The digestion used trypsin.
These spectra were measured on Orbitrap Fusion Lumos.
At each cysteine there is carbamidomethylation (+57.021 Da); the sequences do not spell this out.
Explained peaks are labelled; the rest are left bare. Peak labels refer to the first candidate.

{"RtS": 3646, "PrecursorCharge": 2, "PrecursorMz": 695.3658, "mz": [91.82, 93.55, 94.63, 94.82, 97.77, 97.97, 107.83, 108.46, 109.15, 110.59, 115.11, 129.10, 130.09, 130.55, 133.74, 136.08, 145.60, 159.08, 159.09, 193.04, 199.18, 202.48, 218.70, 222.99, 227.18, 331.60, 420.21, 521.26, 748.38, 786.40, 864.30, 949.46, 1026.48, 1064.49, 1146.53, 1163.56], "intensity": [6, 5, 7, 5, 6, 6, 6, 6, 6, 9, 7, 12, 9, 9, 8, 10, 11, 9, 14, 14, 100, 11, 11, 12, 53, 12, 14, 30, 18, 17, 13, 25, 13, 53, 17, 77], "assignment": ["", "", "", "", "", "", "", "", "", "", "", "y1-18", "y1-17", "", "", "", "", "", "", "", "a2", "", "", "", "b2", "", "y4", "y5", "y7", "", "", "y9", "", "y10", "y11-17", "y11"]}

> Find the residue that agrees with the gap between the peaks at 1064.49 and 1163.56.
The step is 99.07; valine (V) has residue mass 99.07 and matches it.

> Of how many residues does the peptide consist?
Residues: 13.

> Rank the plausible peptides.
LIVDNSNITSEGK, probability 99%

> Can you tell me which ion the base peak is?
The ion a2 gives the peak at m/z 199.18; it corresponds to the first 2 residues (LI), charge 1+, minus CO.

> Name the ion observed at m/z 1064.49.
mz=1064.49; ion=y10; description=the last 10 residues (DNSNITSEGK), charge 1+

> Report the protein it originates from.
Uncharacterized protein (D2S45_09510, A0A3R7XX28), residues 188 to 200 (shared; other genes: 1).